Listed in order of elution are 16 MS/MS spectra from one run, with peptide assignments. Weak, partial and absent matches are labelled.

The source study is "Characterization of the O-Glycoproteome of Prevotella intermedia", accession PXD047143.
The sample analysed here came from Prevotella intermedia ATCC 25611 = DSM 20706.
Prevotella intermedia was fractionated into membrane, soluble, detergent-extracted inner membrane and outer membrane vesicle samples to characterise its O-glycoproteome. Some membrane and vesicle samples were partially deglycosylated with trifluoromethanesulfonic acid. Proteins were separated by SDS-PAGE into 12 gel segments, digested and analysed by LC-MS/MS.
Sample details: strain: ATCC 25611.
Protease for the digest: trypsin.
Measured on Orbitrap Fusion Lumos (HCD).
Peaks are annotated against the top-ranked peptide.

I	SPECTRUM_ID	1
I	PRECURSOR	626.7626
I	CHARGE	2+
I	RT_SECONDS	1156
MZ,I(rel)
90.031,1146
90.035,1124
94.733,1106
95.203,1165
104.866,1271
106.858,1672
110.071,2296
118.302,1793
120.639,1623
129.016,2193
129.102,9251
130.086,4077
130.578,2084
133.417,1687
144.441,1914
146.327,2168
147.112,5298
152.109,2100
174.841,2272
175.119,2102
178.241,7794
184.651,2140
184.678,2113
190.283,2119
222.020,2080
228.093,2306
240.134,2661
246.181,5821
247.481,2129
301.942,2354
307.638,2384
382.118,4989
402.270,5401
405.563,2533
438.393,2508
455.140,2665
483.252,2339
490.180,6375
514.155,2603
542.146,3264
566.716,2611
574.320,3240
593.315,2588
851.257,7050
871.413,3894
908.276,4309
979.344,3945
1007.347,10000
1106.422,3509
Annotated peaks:
* 147.112 = y1
* 246.181 = y2
* 402.270 = y4
* 574.320 = y6
* 871.413 = y8
* 382.118 = b3
* 542.146 = b4
* 851.257 = b7
* 908.276 = b8
* 1007.347 = b9
* 1106.422 = b10
* 129.102 = y1-H2O
* 130.086 = y1-NH3
* 514.155 = a4
* 110.071 = immonium H
Best candidate: C(pyrocam)THC(cam)HGDGVVK
Assignment confidence: 70%
Close rivals: nothing close

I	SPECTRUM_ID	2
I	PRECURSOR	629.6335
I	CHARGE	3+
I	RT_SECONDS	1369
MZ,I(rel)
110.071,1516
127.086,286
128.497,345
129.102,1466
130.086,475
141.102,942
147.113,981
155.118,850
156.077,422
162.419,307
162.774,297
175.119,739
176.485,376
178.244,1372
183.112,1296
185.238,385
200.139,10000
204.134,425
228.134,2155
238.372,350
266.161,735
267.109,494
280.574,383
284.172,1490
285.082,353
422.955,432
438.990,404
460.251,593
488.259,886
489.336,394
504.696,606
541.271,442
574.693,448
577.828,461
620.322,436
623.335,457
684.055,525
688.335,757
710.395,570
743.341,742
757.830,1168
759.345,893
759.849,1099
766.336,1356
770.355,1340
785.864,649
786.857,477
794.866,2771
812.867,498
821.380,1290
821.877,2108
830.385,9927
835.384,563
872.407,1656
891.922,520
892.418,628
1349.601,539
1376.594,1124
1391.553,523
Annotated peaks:
* 147.113 = y1
* 284.172 = y2
* 541.271 = y4
* 688.335 = y5
* 759.345 = y11++
* 794.866 = y12++
* 830.385 = y13++
* 228.134 = b2
* 129.102 = y1-H2O
* 130.086 = y1-NH3
* 266.161 = y2-H2O
* 872.407 = y6-H2O
* 785.864 = y12-H2O++
* 821.380 = y13-H2O++
* 821.877 = y13-NH3++
* 200.139 = a2
* 267.109 = internal EH
* 110.071 = immonium H
* 759.849 = y11++ iso1
Best candidate: NIAANNNREW(ox)FQEHK
Assignment confidence: 70%
Close rivals: nothing close

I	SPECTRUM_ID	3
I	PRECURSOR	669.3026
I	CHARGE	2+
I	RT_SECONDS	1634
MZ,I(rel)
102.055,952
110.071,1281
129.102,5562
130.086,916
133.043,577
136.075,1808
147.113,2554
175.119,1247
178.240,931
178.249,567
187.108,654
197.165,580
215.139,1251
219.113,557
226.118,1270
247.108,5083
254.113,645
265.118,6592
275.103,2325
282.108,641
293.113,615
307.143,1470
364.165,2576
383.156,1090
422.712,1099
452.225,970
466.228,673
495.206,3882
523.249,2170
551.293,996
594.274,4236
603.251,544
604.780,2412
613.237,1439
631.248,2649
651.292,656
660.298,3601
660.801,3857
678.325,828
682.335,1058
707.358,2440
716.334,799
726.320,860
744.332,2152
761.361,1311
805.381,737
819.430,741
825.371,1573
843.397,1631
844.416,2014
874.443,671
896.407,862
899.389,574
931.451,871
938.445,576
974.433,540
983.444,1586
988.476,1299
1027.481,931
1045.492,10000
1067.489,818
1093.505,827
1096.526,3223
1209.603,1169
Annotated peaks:
* 147.113 = y1
* 307.143 = y2
* 364.165 = y3
* 495.206 = y4
* 594.274 = y5
* 707.358 = y6
* 844.416 = y7
* 422.712 = y7++
* 931.451 = y8
* 466.228 = y8++
* 988.476 = y9
* 1045.492 = y10
* 523.249 = y10++
* 604.780 = y11++
* 293.113 = b2
* 631.248 = b6
* 744.332 = b7
* 843.397 = b8
* 974.433 = b9
* 129.102 = y1-H2O
* 130.086 = y1-NH3
* 1027.481 = y10-H2O
* 275.103 = b2-H2O
* 613.237 = b6-H2O
* 726.320 = b7-H2O
* 102.055 = a1
* 265.118 = a2
* 603.251 = a6
* 716.334 = a7
* 660.298 = p-H2O++
* 110.071 = immonium H
* 133.043 = immonium C(cam)
* 136.075 = immonium Y
* 660.801 = p-H2O++ iso1
Best candidate: (ac)-SYGGSHIVMGC(cam)K
Assignment confidence: 85%
Close rivals: nothing close
Calculated monoisotopic mass: 1336.5904 Da
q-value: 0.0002

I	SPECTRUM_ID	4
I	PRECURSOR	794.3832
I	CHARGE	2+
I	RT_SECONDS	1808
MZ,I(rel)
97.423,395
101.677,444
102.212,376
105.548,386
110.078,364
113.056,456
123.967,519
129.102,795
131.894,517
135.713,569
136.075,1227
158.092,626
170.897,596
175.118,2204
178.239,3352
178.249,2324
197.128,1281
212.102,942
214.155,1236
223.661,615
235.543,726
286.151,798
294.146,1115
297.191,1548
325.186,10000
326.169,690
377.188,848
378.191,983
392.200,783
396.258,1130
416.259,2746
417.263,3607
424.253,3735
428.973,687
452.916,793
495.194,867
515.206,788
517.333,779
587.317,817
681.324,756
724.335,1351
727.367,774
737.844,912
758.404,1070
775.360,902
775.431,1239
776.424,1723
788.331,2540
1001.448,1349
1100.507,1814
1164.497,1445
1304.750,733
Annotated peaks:
* 294.146 = y2
* 788.331 = y7
* 1001.448 = y9
* 1164.497 = y10
* 197.128 = b2
* 325.186 = b3
* 424.253 = b4
* 587.317 = b5
* 129.102 = y1-H2O
* 724.335 = y7-CH4SO
* 1100.507 = y10-CH4SO
* 297.191 = a3
* 396.258 = a4
* 136.075 = immonium Y
Best candidate: (+26)-IGQVYNVGGHNEM(ox)K
Assignment confidence: 40%
Close rivals: nothing close

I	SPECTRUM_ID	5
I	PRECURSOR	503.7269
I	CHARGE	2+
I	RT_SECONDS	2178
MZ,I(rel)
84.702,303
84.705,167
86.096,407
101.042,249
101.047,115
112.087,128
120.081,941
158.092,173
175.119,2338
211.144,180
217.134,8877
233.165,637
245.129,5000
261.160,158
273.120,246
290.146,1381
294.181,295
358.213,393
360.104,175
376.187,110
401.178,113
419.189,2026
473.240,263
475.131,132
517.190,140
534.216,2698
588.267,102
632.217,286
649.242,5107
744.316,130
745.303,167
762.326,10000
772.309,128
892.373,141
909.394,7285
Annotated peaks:
* 175.119 = y1
* 290.146 = y2
* 419.189 = y3
* 534.216 = y4
* 649.242 = y5
* 762.326 = y6
* 909.394 = y7
* 245.129 = b2
* 358.213 = b3
* 473.240 = b4
* 588.267 = b5
* 158.092 = y1-NH3
* 273.120 = y2-NH3
* 401.178 = y3-H2O
* 517.190 = y4-NH3
* 632.217 = y5-NH3
* 744.316 = y6-H2O
* 745.303 = y6-NH3
* 892.373 = y7-NH3
* 217.134 = a2
* 233.165 = internal FI-CO
* 261.160 = internal FI
* 360.104 = internal DDE
* 376.187 = internal FID
* 475.131 = internal DDED
* 86.096 = immonium L/I
* 112.087 = immonium R-NH3
* 120.081 = immonium F
Best candidate: PFIDDEDR
Assignment confidence: 99%
Close rivals: nothing close
Calculated monoisotopic mass: 1005.4403 Da
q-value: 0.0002
Source protein: DNA-directed RNA polymerase subunit beta' (rpoC, A0A2G9IHY2)
Species: Prevotella intermedia
Specificity: one end was not made by the enzyme

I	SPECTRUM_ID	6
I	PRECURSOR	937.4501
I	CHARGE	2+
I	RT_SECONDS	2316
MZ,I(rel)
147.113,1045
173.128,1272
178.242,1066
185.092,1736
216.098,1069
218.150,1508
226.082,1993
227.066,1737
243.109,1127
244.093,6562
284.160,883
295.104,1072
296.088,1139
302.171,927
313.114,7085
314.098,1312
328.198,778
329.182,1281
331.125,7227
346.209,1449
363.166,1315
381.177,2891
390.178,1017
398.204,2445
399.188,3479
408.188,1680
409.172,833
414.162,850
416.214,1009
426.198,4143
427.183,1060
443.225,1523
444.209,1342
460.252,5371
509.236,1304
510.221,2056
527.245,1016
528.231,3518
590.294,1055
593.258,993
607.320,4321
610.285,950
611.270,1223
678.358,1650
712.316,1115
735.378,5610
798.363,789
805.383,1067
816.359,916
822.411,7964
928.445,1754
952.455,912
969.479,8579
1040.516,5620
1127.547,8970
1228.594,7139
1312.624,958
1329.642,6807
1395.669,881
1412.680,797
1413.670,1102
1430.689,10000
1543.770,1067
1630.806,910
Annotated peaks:
* 147.113 = y1
* 218.150 = y2
* 346.209 = y3
* 460.252 = y4
* 607.320 = y5
* 678.358 = y6
* 735.378 = y7
* 822.411 = y8
* 969.479 = y9
* 1040.516 = y10
* 1127.547 = y11
* 1228.594 = y12
* 1329.642 = y13
* 1430.689 = y14
* 1543.770 = y15
* 1630.806 = y16
* 244.093 = b2
* 331.125 = b3
* 444.209 = b4
* 328.198 = y3-H2O
* 329.182 = y3-NH3
* 443.225 = y4-NH3
* 590.294 = y5-NH3
* 805.383 = y8-NH3
* 952.455 = y9-NH3
* 1312.624 = y13-NH3
* 1412.680 = y14-H2O
* 1413.670 = y14-NH3
* 226.082 = b2-H2O
* 227.066 = b2-NH3
* 313.114 = b3-H2O
* 314.098 = b3-NH3
* 426.198 = b4-H2O
* 427.183 = b4-NH3
* 527.245 = b5-H2O
* 528.231 = b5-NH3
* 216.098 = a2
* 416.214 = a4
* 928.445 = p-H2O++
* 243.109 = internal NQ
* 284.160 = internal SIT-H2O
* 302.171 = internal SIT
* 363.166 = internal AFSG
* 390.178 = internal FNQ
Best candidate: QN(deam)SITTTSAFSGAFNQAK
Assignment confidence: 90%
Close rivals: Q(deam)NSITTTSAFSGAFNQAK (10%)
The site of the modification is ambiguous.
Calculated monoisotopic mass: 1872.8854 Da
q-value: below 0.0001
Source protein: GTP cyclohydrolase 1 (folE, A0A0T7ANB3)
Species: Prevotella intermedia

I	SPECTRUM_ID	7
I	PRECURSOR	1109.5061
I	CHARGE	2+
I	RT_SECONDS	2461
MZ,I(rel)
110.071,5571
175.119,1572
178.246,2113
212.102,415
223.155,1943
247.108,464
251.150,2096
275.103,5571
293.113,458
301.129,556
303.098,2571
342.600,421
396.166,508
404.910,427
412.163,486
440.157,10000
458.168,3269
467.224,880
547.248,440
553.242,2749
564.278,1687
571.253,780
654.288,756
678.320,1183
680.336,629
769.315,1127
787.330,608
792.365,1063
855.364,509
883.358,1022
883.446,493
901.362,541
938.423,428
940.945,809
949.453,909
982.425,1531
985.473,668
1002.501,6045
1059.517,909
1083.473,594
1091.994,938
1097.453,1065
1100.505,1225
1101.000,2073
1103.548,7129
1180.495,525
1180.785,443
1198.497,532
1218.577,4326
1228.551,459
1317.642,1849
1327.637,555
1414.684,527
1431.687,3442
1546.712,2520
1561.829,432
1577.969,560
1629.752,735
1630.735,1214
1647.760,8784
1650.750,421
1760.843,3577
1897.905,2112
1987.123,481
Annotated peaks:
* 175.119 = y1
* 467.224 = y3
* 564.278 = y4
* 678.320 = y5
* 792.365 = y6
* 1002.501 = y8
* 1103.548 = y9
* 1218.577 = y10
* 1317.642 = y11
* 1431.687 = y12
* 1546.712 = y13
* 1647.760 = y14
* 1760.843 = y15
* 1897.905 = y16
* 949.453 = y16++
* 458.168 = b3
* 571.253 = b4
* 787.330 = b6
* 901.362 = b7
* 547.248 = y4-NH3
* 985.473 = y8-NH3
* 1629.752 = y14-H2O
* 1630.735 = y14-NH3
* 940.945 = y16-NH3++
* 303.098 = b2-H2O
* 440.157 = b3-H2O
* 553.242 = b4-H2O
* 654.288 = b5-H2O
* 769.315 = b6-H2O
* 883.358 = b7-H2O
* 982.425 = b8-H2O
* 1097.453 = b9-H2O
* 1198.497 = b10-H2O
* 293.113 = a2
* 1100.505 = p-H2O++
* 1101.000 = p-NH3++
* 212.102 = internal NP
* 223.155 = internal HI-CO
* 251.150 = internal HI
* 301.129 = internal YH
* 110.071 = immonium H
Best candidate: (ac)-DYHITDNVDTPINNPYER
Assignment confidence: 85%
Close rivals: nothing close
Calculated monoisotopic mass: 2216.9974 Da
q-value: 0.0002

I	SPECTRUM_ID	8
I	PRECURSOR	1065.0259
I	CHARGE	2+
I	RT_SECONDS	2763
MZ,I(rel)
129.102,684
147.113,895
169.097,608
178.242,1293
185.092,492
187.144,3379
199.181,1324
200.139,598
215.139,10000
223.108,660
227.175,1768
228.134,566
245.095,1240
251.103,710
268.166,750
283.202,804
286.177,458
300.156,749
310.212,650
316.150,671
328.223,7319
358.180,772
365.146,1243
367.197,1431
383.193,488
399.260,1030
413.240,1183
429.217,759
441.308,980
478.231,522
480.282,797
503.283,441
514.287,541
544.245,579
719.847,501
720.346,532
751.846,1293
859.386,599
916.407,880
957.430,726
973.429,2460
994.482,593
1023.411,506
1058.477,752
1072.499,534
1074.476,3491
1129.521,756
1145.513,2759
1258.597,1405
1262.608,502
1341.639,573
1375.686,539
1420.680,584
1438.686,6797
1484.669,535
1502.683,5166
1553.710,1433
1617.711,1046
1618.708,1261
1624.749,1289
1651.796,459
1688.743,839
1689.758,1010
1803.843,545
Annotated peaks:
* 147.113 = y1
* 367.197 = y3
* 480.282 = y4
* 859.386 = y7
* 916.407 = y8
* 973.429 = y9
* 1074.476 = y10
* 1145.513 = y11
* 1258.597 = y12
* 1502.683 = y14
* 751.846 = y14++
* 1617.711 = y15
* 1688.743 = y16
* 215.139 = b2
* 328.223 = b3
* 441.308 = b4
* 129.102 = y1-H2O
* 1341.639 = y13-CH4SO
* 1438.686 = y14-CH4SO
* 1484.669 = y14-H2O
* 719.847 = y14-CH4SO++
* 1553.710 = y15-CH4SO
* 1624.749 = y16-CH4SO
* 310.212 = b3-H2O
* 187.144 = a2
* 199.181 = internal LI-CO
* 227.175 = internal LI
* 245.095 = internal PM(ox)
* 268.166 = internal LAT-H2O
* 286.177 = internal LAT
* 300.156 = internal IAD
* 358.180 = internal PM(ox)L
* 413.240 = internal IIAD
* 429.217 = internal PM(ox)LA
* 720.346 = y14-CH4SO++ iso1
* 1618.708 = y15 iso1
* 1689.758 = y16 iso1
Best candidate: TLIIADPM(ox)LATGGSM(diox)ELGYK
Assignment confidence: 85%
Close rivals: nothing close
Calculated monoisotopic mass: 2128.0432 Da
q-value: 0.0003

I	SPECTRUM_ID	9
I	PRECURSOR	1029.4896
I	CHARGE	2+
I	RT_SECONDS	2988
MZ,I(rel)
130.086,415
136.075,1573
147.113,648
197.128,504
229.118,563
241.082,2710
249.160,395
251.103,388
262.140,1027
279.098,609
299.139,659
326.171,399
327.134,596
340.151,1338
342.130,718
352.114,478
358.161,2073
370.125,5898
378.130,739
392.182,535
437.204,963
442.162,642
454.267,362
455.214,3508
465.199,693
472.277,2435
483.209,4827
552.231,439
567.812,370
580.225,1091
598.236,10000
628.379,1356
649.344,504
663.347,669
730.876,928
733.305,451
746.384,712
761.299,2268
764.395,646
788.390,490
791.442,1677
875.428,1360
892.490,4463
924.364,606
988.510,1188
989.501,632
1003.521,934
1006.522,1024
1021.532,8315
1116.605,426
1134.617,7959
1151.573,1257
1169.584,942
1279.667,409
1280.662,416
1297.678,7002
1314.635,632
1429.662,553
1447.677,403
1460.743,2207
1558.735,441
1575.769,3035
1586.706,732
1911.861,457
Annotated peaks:
* 147.113 = y1
* 262.140 = y2
* 472.277 = y4
* 628.379 = y5
* 791.442 = y6
* 892.490 = y7
* 1021.532 = y8
* 1134.617 = y9
* 567.812 = y9++
* 1297.678 = y10
* 649.344 = y10++
* 1460.743 = y11
* 730.876 = y11++
* 1575.769 = y12
* 788.390 = y12++
* 241.082 = b2
* 370.125 = b3
* 483.209 = b4
* 598.236 = b5
* 761.299 = b6
* 924.364 = b7
* 1586.706 = b12
* 1911.861 = b15
* 130.086 = y1-NH3
* 454.267 = y4-H2O
* 1003.521 = y8-H2O
* 1116.605 = y9-H2O
* 1279.667 = y10-H2O
* 1280.662 = y10-NH3
* 1558.735 = y12-NH3
* 352.114 = b3-H2O
* 465.199 = b4-H2O
* 580.225 = b5-H2O
* 342.130 = a3
* 455.214 = a4
* 733.305 = a6
* 229.118 = internal ID
* 251.103 = internal DY-CO
* 279.098 = internal DY
* 299.139 = internal YY-CO
* 326.171 = internal PLD
* 327.134 = internal YY
* 340.151 = internal EID-H2O
* 358.161 = internal EID
* 392.182 = internal IDY
* 442.162 = internal DYY
* 136.075 = immonium Y
Best candidate: EE(-h2o)EIDYYIETYRPLDK
Assignment confidence: 35%
Close rivals: E(-h2o)EEIDYYIETYRPLDK (35%); EEE(-h2o)IDYYIETYRPLDK (20%)
The site of the modification is ambiguous.
Source protein: dTTP/UTP pyrophosphatase (maf, A0A2A6EKM1)
Species: Prevotella intermedia

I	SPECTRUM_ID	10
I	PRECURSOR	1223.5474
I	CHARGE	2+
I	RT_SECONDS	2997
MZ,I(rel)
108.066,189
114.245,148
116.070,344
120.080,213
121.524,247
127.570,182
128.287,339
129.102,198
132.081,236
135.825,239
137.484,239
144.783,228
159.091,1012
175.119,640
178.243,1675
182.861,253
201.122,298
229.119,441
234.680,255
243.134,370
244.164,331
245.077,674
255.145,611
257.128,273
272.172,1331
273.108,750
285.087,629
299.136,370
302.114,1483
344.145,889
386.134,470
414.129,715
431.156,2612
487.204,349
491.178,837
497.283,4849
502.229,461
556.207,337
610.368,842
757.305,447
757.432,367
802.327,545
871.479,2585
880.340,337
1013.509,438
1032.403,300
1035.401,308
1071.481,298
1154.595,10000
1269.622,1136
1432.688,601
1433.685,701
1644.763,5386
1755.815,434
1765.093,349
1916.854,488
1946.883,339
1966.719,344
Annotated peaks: none made
Best candidate: none found

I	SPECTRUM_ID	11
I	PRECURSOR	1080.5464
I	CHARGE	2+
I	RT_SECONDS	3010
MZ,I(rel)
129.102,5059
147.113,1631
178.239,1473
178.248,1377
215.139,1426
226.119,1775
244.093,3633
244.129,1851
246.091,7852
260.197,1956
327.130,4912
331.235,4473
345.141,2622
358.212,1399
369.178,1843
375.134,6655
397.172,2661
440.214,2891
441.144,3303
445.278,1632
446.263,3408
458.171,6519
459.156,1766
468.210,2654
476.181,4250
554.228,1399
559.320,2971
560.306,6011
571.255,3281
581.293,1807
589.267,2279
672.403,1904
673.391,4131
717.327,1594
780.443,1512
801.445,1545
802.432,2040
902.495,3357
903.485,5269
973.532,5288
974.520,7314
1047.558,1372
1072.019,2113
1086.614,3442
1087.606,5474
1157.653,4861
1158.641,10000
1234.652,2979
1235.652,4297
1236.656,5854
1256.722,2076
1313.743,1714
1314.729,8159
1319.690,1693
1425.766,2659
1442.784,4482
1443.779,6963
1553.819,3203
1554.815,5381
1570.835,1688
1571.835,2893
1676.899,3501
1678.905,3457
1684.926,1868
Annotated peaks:
* 147.113 = y1
* 260.197 = y2
* 331.235 = y3
* 446.263 = y4
* 560.306 = y5
* 673.391 = y6
* 802.432 = y7
* 903.485 = y8
* 974.520 = y9
* 1087.606 = y10
* 1158.641 = y11
* 1314.729 = y13
* 1443.779 = y14
* 1571.835 = y15
* 1684.926 = y16
* 246.091 = b2
* 375.134 = b3
* 476.181 = b4
* 589.267 = b5
* 717.327 = b6
* 129.102 = y1-H2O
* 1425.766 = y14-H2O
* 1553.819 = y15-H2O
* 1554.815 = y15-NH3
* 458.171 = b4-H2O
* 459.156 = b4-NH3
* 571.255 = b5-H2O
* 215.139 = internal TL
* 244.093 = internal NE
* 327.130 = internal NET-H2O
* 345.141 = internal NET
Best candidate: MNETLQEGVALATEINN(deam)ALK
Assignment confidence: 80%
Close rivals: MNETLQEGVALATEIN(deam)NALK (20%)
The site of the modification is ambiguous.
Source protein: Triosephosphate isomerase (tpiA, A0A2M8TS90)
Species: Prevotella intermedia

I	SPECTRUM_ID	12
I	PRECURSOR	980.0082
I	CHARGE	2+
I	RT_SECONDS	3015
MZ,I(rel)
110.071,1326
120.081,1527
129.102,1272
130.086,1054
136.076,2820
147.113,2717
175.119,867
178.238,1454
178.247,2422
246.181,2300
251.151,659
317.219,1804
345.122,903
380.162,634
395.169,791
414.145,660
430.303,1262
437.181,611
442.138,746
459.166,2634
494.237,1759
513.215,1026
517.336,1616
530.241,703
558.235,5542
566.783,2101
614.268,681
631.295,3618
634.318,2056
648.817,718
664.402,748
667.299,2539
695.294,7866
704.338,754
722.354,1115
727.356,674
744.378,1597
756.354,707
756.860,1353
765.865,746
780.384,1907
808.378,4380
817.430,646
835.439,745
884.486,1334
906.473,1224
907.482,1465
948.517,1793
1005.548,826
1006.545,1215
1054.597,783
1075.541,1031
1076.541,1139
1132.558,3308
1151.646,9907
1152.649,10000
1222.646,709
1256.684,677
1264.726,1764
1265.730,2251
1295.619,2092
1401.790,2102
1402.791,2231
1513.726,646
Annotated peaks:
* 147.113 = y1
* 246.181 = y2
* 317.219 = y3
* 430.303 = y4
* 517.336 = y5
* 664.402 = y6
* 884.486 = y8
* 1054.597 = y10
* 1151.646 = y11
* 1264.726 = y12
* 1401.790 = y13
* 345.122 = b3
* 459.166 = b4
* 558.235 = b5
* 695.294 = b6
* 808.378 = b7
* 1075.541 = b10
* 1132.558 = b11
* 566.783 = b11++
* 1295.619 = b12
* 129.102 = y1-H2O
* 130.086 = y1-NH3
* 395.169 = b4-CH4SO
* 442.138 = b4-NH3
* 494.237 = b5-CH4SO
* 631.295 = b6-CH4SO
* 744.378 = b7-CH4SO
* 756.354 = b14-H2O++
* 530.241 = a5
* 667.299 = a6
* 780.384 = a7
* 251.151 = internal HL
* 110.071 = immonium H
* 120.081 = immonium F
* 136.076 = immonium Y
* 1076.541 = b10 iso1
* 1152.649 = y11 iso1
* 1265.730 = y12 iso1
* 1402.791 = y13 iso1
Best candidate: (+26)-M(ox)GNNVHLPGLGYFSLAVK
Assignment confidence: 80%
Close rivals: nothing close

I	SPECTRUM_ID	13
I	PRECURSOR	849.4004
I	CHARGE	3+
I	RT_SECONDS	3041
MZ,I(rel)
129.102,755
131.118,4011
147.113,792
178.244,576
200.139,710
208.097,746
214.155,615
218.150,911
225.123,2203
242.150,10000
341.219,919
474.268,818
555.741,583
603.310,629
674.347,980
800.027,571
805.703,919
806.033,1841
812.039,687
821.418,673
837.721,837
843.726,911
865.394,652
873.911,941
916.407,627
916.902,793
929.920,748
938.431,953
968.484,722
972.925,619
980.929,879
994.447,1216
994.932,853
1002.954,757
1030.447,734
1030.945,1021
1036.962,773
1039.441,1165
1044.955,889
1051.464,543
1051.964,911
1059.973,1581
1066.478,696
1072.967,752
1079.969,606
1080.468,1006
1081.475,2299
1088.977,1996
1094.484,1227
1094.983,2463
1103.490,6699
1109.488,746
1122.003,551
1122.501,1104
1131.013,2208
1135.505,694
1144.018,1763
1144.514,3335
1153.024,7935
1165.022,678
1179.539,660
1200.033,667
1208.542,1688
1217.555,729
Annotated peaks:
* 147.113 = y1
* 218.150 = y2
* 474.268 = y4
* 603.310 = y5
* 674.347 = y6
* 821.418 = y7
* 968.484 = y8
* 938.431 = y16++
* 1002.954 = y17++
* 1059.973 = y18++
* 1103.490 = y19++
* 1153.024 = y20++
* 242.150 = b2
* 341.219 = b3
* 129.102 = y1-H2O
* 200.139 = y2-H2O
* 1179.539 = y10-NH3
* 929.920 = y16-NH3++
* 994.447 = y17-NH3++
* 1051.464 = y18-NH3++
* 1094.484 = y19-H2O++
* 1094.983 = y19-NH3++
* 1144.018 = y20-H2O++
* 1144.514 = y20-NH3++
* 1208.542 = y21-NH3++
* 225.123 = b2-NH3
* 214.155 = a2
* 843.726 = p-NH3+++
* 1051.964 = y18-NH3++ iso1
Best candidate: LQVSNEEAQTLVNNFFAEQQAK + a calcium ion in place of two protons (+37.947 Da) (site open)
Assignment confidence: 90%
Close rivals: nothing close

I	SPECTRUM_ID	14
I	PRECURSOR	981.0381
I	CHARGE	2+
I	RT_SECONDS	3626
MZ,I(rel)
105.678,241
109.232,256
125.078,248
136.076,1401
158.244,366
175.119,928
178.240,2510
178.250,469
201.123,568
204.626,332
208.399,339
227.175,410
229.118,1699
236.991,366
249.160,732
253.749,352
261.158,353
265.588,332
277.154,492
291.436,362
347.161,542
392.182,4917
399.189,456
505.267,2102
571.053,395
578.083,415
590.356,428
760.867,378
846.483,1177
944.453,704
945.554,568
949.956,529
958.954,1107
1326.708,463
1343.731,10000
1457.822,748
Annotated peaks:
* 175.119 = y1
* 846.483 = y7
* 945.554 = y8
* 1343.731 = y12
* 229.118 = b2
* 392.182 = b3
* 505.267 = b4
* 1326.708 = y12-NH3
* 201.123 = a2
* 227.175 = internal LI
* 249.160 = internal LY-CO
* 261.158 = internal IF
* 277.154 = internal LY
* 399.189 = internal PTAE
* 136.076 = immonium Y
Best candidate: DLYLIPTAEVPVTNIFR
Assignment confidence: 90%
Close rivals: nothing close
Calculated monoisotopic mass: 1960.0670 Da
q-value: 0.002
Specificity: one end was not made by the enzyme

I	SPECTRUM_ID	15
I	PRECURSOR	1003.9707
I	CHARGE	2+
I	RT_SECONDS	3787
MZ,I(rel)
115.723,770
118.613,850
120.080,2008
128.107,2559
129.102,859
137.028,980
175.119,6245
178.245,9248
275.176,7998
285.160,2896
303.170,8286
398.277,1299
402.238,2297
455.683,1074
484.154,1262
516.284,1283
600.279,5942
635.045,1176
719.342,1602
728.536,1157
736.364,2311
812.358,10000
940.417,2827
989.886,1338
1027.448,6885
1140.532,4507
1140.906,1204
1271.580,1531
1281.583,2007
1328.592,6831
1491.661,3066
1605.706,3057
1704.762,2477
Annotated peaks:
* 175.119 = y1
* 600.279 = y4
* 812.358 = y6
* 940.417 = y7
* 1027.448 = y8
* 1140.532 = y9
* 1271.580 = y10
* 1328.592 = y11
* 1491.661 = y12
* 1605.706 = y13
* 1704.762 = y14
* 303.170 = b2
* 402.238 = b3
* 516.284 = b4
* 736.364 = b6
* 285.160 = b2-H2O
* 719.342 = b6-NH3
* 128.107 = a1
* 275.176 = a2
* 120.080 = immonium F
Best candidate: (ac)-LFVNYGMLSQPDFYDR
Assignment confidence: 75%
Close rivals: nothing close

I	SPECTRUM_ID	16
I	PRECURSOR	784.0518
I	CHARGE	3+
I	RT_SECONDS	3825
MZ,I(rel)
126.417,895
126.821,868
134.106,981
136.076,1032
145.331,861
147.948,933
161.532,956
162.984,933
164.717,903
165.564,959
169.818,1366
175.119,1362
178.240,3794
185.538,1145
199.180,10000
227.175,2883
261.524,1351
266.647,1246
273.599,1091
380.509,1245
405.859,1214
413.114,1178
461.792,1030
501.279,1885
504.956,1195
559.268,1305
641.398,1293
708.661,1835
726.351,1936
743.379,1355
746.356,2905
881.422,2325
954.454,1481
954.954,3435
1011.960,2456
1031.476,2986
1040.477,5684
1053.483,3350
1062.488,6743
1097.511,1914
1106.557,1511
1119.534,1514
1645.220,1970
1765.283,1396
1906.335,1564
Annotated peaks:
* 175.119 = y1
* 501.279 = y5
* 743.379 = y7
* 1106.557 = y10
* 954.454 = y16++
* 1011.960 = y17++
* 1062.488 = y18++
* 708.661 = y18+++
* 746.356 = y19+++
* 227.175 = b2
* 726.351 = y7-NH3
* 1053.483 = y18-H2O++
* 199.180 = a2
* 136.076 = immonium Y
Best candidate: IITDFFEQIVYSLNQPTGAR with a calcium ion in place of two protons (+37.947 Da); the site is not settled
Assignment confidence: 40%
Close rivals: nothing close